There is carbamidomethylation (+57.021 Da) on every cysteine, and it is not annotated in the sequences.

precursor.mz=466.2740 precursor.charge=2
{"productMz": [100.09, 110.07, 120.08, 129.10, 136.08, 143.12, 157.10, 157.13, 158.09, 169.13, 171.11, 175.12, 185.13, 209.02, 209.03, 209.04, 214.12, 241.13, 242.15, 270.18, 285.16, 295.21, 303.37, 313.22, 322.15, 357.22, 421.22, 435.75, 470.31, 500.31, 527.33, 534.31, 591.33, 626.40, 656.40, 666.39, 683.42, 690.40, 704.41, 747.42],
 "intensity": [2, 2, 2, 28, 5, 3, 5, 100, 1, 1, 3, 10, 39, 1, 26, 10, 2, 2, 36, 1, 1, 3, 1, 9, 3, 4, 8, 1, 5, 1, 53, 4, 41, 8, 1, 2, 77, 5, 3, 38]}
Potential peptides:
1. ALGVGLVM(+15.99)R (almost certain)
Calculated mass: 930.5321 Da
Precursor mass error: +1.5 ppm
Share of listed intensity explained: 87%
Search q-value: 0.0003
Residues whose order the peaks leave open: A1-L2
Labelled peaks: y1 (175.12) | y2 (322.15) | y3 (421.22) | y4 (534.31) | y5 (591.33) | y6 (690.40) | y7 (747.42) | b2 (185.13) | b3 (242.15) | y1-NH3 (158.09) | y3-CH4SO (357.22) | y4-CH4SO (470.31) | y5-CH4SO (527.33) | y6-CH4SO (626.40) | y7-CH4SO (683.42) | a2 (157.13) | GV-CO internal (129.10) | LG-CO internal (143.12) | GV internal (157.10) | LG internal (171.11) | GVG internal (214.12) | LGV internal (270.18)

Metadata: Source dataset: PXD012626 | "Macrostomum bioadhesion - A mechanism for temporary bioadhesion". Species of origin: Macrostomum lignano. Sample conditions: strain: DV1; material: tail tissue; extract: deglycosylated. Protease used: trypsin. Spectra from Q Exactive, fragmentation method HCD.